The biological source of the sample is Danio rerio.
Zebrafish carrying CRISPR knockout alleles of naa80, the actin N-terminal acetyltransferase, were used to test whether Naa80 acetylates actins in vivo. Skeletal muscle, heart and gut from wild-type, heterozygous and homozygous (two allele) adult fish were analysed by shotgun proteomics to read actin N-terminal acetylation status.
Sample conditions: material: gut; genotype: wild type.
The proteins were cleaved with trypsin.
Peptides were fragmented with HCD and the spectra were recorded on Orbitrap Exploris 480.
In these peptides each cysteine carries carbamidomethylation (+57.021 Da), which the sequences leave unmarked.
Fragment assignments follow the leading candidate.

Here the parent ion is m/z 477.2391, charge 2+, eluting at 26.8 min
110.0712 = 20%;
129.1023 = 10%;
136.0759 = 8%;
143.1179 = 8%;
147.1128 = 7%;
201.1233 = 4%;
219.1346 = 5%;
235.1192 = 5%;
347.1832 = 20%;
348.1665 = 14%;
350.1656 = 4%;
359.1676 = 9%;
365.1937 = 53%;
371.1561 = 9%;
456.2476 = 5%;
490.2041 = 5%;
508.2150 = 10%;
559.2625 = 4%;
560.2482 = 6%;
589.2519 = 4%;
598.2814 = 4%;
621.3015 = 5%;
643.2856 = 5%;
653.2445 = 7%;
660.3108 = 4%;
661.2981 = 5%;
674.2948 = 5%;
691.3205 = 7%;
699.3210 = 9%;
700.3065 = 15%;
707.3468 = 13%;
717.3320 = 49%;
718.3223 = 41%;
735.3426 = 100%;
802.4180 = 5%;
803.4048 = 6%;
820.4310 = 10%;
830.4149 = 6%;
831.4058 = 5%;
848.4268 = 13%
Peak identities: y2+ = 219.1346, b3+ = 365.1937, b7+ = 735.3426, b8+ = 848.4268, y2-H2O+ = 201.1233, b3-H2O+ = 347.1832, b3-NH3+ = 348.1665, b5-H2O+ = 559.2625, b5-NH3+ = 560.2482, b6-H2O+ = 660.3108, b6-NH3+ = 661.2981, b7-H2O+ = 717.3320, b7-NH3+ = 718.3223, b7-H2O++ = 359.1676, b8-H2O+ = 830.4149, b8-NH3+ = 831.4058, a7+ = 707.3468, a8+ = 820.4310, int(HP) = 235.1192, int(PDTG) = 371.1561, imm. H = 110.0712
Call: QVHPDTGIS
Probability correct: 0.70
Not ruled out: n/a
Measured neutral mass: 952.464 Da